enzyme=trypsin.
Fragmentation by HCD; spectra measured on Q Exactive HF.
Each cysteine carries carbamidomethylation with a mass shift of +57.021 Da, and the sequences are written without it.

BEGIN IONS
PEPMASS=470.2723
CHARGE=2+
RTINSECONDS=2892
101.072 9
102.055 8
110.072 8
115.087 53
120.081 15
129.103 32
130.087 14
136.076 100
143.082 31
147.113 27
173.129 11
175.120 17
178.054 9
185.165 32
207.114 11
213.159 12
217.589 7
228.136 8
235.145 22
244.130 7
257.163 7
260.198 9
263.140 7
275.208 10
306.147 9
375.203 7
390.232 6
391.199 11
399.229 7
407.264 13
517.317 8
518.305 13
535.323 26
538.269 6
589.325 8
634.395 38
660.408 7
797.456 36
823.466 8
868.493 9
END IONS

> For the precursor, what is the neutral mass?
By the relation M = (m/z − 1.00728) × 2, M is 938.530 Da.

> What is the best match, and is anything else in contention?
AAYVQFLK
ID confidence: very high, 99%

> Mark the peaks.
{"136.076": "Y immonium", "115.087": "a2", "634.395": "y5", "797.456": "y6", "129.103": "y1-H2O", "143.082": "b2", "147.113": "y1", "535.323": "y4", "235.145": "internal-YV-CO", "120.081": "F immonium", "130.087": "y1-NH3", "518.305": "y4-NH3", "407.264": "y3", "391.199": "internal-YVQ", "868.493": "y7", "101.072": "Q immonium", "306.147": "b3", "260.198": "y2", "517.317": "y4-H2O", "228.136": "internal-VQ", "375.203": "internal-VQF", "399.229": "y6^2", "263.140": "internal-YV", "538.269": "internal-YVQF"}